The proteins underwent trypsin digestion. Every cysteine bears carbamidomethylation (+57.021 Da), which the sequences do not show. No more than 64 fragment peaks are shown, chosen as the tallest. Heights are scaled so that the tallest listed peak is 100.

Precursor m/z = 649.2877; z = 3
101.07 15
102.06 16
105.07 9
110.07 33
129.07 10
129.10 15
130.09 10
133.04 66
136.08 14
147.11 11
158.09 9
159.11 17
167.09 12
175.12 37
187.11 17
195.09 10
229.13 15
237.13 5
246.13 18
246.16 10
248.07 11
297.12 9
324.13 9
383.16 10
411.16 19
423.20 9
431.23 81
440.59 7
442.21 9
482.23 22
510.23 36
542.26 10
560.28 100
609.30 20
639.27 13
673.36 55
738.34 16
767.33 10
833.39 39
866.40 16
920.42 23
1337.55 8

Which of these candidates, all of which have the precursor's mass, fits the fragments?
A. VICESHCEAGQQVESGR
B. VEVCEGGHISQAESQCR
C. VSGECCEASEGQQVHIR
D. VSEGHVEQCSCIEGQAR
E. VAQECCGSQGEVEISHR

D: VSEGHVEQCSCIEGQAR. b and y ions matched in the spectrum: 1 for A, 1 for B, 2 for C, 13 for D and 1 for E.

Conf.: 99%
Peak identities: 101.07 = immonium Q | 102.06 = immonium E | 110.07 = immonium H | 133.04 = immonium C(cam) | 158.09 = y(1)-NH3 | 159.11 = a(2) | 167.09 = internal GH-CO | 175.12 = y(1) | 187.11 = b(2) | 195.09 = internal GH | 229.13 = y(2)-NH3 | 237.13 = internal HV | 246.16 = y(2) | 248.07 = internal CS | 324.13 = internal EGH | 411.16 = internal SEGH | 423.20 = internal EGHV | 431.23 = y(4) | 482.23 = a(5) | 510.23 = b(5) | 542.26 = y(5)-H2O | 560.28 = y(5) | 609.30 = b(6) | 673.36 = y(6) | 738.34 = b(7) | 833.39 = y(7) | 866.40 = b(8) | 920.42 = y(8) | 1337.55 = y(11)